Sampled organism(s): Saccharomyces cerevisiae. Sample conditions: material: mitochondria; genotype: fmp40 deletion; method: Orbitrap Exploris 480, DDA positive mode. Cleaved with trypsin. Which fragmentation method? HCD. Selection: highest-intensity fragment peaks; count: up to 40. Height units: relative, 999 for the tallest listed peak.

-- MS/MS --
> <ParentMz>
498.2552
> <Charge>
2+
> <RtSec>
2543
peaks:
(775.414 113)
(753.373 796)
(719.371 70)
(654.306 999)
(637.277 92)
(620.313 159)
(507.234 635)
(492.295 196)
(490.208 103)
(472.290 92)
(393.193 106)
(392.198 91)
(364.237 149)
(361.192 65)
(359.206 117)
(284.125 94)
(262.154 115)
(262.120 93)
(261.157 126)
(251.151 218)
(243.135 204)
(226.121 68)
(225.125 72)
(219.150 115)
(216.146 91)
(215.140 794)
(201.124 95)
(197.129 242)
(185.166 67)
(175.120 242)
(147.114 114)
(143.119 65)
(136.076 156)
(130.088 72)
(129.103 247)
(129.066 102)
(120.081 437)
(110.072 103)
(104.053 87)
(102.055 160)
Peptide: EIVFNMSR - very strong, 99%
Modifications: none | Elemental formula: C43H70N12O13S | Theoretical neutral mass: 994.4906 Da | Share of listed intensity explained: 62% | Observed mass: 994.496 Da
Labelled peaks: 102.055 [a(1)], 104.053 [Imm-M], 120.081 [Imm-F], 175.120 [y(1)], 215.140 [a(2)], 225.125 [b(2)-H2O], 243.135 [b(2)], 262.120 [internal FN], 262.154 [y(2)], 393.193 [y(3)], 490.208 [y(4)-NH3], 507.234 [y(4)], 637.277 [y(5)-NH3], 654.306 [y(5)], 753.373 [y(6)]
Looks chimeric with: LHLQPGEVLDMNK/3 at m/z 498.60, with 147.114 [y(1)], 251.151 [b(2)], 261.157 [y(2)], 364.237 [b(3)], 392.198 [y(3)], 492.295 [b(4)], 620.313 [y(5)], 775.414 [b(7)]